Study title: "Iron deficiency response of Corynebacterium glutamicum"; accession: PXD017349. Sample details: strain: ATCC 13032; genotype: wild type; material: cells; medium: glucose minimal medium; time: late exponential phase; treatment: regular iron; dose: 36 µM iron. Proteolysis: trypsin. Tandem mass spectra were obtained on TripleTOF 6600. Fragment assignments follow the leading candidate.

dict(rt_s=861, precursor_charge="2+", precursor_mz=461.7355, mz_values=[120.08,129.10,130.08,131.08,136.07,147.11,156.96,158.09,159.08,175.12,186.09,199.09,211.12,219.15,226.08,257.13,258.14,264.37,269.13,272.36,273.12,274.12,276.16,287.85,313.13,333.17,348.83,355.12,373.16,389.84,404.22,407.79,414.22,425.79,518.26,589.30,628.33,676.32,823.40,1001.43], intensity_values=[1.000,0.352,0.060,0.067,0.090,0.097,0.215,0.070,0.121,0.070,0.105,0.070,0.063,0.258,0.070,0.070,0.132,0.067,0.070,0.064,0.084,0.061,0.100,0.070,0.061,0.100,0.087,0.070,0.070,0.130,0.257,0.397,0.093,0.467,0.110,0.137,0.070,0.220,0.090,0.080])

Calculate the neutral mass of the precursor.
921.456 Da, i.e. (m/z − 1.00728) × 2.

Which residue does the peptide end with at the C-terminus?
Lysine (K).

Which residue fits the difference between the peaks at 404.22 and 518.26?
Spacing 114.04 -> asparagine (N), residue mass 114.04.

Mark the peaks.
y2 +EK at 276.16, y3 +G at 333.17, y4 +A at 404.22, y5 +N at 518.26, y6 +A at 589.30, y7 +S at 676.32, y8 +F at 823.40, y1-H2O at 129.10, y1-NH3 at 130.08, y2-H2O at 258.14, a2 at 219.15, internal SA-CO at 131.08, internal SA at 159.08, internal AN at 186.09, internal ANA at 257.13, internal SAN at 273.12, Imm-F at 120.08

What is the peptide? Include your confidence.
VFSANAGEK
How sure: 99%

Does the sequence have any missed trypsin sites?
The peptide contains none.

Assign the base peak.
m/z 120.08 represents Imm-F, namely the immonium ion of phenylalanine.

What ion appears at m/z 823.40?
The ion observed at m/z 823.40 is y8. It represents the last 8 residues (FSANAGEK), charge 1+.

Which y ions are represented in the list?
y2, y3, y4, y5, y6, y7 and y8.